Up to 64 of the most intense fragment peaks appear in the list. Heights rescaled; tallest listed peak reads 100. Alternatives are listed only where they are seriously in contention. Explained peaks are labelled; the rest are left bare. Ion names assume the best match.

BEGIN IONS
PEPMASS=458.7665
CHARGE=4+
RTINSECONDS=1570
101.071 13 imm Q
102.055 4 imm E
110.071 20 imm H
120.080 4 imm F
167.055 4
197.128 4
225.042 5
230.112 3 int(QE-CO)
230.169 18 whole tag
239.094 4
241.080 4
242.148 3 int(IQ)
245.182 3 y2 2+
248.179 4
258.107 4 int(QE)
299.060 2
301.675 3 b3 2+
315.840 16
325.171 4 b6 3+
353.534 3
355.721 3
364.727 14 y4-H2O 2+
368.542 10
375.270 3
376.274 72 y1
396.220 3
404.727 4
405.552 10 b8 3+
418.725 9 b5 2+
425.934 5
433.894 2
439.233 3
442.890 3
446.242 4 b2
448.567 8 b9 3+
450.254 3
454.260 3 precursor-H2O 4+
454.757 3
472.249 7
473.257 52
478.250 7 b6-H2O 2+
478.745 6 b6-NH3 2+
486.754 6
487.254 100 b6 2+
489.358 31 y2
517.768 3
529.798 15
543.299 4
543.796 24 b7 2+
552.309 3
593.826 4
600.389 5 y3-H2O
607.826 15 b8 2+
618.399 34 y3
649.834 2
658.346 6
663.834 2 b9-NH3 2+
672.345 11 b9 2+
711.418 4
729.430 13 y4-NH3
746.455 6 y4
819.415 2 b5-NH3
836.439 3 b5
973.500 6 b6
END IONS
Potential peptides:
- (tmt)-TDRFSHIQEIK(tmt)	0.99
Chemical formula: C76[13C]8H136N20[15N]2O23; Theoretical neutral mass: 1831.0358 Da; Intensity explained: 70%; Backbone bonds with an ion: 8 of 10; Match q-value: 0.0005; Measured neutral mass: 1831.037 Da; Order not shown by the fragments: T1-D2, F4-S5

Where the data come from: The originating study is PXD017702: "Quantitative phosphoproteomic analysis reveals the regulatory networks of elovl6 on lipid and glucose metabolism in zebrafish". Source species: Danio rerio. Experimental condition: material: liver; extract: IMAC phosphopeptide enrichment; tmt mix: wild type and elovl6 knockout livers. Proteins were cut into peptides with trypsin. Mass spectrometer Q Exactive Plus, fragmentation HCD.